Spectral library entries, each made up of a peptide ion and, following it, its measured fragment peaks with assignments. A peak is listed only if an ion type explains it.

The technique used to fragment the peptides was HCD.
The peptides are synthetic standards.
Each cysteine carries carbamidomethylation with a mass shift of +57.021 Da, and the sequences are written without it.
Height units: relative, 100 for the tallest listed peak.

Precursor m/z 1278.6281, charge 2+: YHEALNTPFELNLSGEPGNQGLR
175.119 8 y1
273.134 2 a2
301.129 19 b2
345.224 5 y3
430.172 18 b3
473.282 3 y4
501.209 14 b4
586.297 3 a5
614.293 22 b5
728.336 18 b6
741.400 54 y7
811.374 12 b7-H2O
829.384 43 b7
870.436 4 y8
927.464 11 y9
1014.496 16 y10
1073.507 4 b9
1127.582 6 y11
1128.573 8 y21++
1197.103 5 y22++
1202.552 9 b10
1241.625 15 y12
1269.625 42 parent-H2O++
1270.121 100 parent-NH3++
1315.634 7 b11
1354.712 10 y13
1429.674 4 b12
1483.752 4 y14
1542.762 7 b13
1629.790 3 b14
1630.819 4 y15
1727.871 32 y16
1815.854 14 b16
1828.916 8 y17
1942.967 8 y18
Estimated confidence: high